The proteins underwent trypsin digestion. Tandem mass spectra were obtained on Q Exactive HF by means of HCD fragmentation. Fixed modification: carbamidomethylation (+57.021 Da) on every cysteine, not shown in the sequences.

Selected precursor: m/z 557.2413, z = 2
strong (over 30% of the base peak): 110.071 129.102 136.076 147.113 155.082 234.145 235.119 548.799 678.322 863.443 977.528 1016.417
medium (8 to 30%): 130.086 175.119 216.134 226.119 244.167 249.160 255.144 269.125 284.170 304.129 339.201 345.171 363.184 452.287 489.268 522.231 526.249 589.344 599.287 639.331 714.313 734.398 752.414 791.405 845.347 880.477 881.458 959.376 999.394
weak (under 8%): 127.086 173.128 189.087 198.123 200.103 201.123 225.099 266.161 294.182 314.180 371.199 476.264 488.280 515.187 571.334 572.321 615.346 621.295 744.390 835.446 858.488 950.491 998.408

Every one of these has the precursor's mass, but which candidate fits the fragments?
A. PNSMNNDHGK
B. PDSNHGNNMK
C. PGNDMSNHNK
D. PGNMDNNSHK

Choice D, PGNMDNNSHK.

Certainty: 0.99
Ions assigned:
147.11: y1 +K
284.17: y2 +H
371.20: y3 +S
599.29: y5 +NN
714.31: y6 +D
845.35: y7 +M
1016.42: y9 +GN
155.08: b2 +PG
269.13: b3 +N
515.19: b5 +MD
129.10: y1-H2O
130.09: y1-NH3
266.16: y2-H2O
998.41: y9-H2O
999.39: y9-NH3
127.09: a2
110.07: immonium H